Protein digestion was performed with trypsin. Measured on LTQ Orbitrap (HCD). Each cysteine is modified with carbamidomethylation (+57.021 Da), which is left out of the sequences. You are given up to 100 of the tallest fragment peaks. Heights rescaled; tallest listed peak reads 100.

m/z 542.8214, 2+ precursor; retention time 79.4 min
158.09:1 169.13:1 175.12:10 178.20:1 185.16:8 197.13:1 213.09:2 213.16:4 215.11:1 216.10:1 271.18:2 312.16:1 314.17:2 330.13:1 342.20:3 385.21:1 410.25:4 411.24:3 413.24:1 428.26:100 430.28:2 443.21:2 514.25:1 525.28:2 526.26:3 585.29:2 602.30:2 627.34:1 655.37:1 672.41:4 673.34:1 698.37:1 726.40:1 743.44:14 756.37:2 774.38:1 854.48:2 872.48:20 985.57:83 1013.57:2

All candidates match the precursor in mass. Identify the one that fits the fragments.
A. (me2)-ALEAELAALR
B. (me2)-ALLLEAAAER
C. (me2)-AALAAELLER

Option A. Counting the matched b and y ions gives 11 for A, 4 for B and 2 for C.

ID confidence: 90%
Fragment matches:
  158.09 y1-NH3+
  175.12 y1+
  185.16 a2+
  213.16 b2+
  271.18 y2-NH3+
  314.17 internal LEA
  342.20 b3+
  385.21 internal AELA
  413.24 b4+
  430.28 y4+
  443.21 internal LEAE
  655.37 b6+
  672.41 y6+
  726.40 b7+
  743.44 y7+
  854.48 y8-H2O+
  872.48 y8+
  985.57 y9+